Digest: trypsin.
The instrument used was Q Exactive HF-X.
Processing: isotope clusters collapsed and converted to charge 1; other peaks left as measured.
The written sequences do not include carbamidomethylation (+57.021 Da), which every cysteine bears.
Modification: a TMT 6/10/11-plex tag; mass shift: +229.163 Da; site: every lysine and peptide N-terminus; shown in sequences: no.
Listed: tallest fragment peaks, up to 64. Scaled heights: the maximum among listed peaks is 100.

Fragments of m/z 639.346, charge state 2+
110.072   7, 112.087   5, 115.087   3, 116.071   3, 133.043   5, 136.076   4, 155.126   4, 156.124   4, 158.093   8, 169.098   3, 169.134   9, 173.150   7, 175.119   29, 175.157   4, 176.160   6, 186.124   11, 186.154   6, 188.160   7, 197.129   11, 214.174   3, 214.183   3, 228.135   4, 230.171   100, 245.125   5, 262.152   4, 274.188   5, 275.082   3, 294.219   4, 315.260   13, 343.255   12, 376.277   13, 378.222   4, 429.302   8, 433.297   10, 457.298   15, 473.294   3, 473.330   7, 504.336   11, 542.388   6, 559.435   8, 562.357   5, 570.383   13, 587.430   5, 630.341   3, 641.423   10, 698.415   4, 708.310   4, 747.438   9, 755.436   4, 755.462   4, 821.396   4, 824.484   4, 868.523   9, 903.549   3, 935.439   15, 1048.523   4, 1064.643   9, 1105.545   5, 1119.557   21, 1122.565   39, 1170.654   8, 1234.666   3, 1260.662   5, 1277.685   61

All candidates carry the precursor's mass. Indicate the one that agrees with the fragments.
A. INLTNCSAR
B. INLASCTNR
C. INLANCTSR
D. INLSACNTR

C, INLANCTSR. Matches (b and y ions) = 7 for A, 8 for B, 10 for C and 7 for D.

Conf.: 99%
Assignments:
112.087: Imm-R-NH3
133.043: Imm-C(cam)
158.093: y1-NH3
175.119: y1
230.171: cleaved tag
245.125: y2-NH3
262.152: y2
315.260: a1
343.255: b1
429.302: a2
457.298: b2
542.388: a3
570.383: b3
630.341: precursor-H2O(2+)
641.423: b4
708.310: y6
755.462: b5
821.396: y7
935.439: y8
1277.685: precursor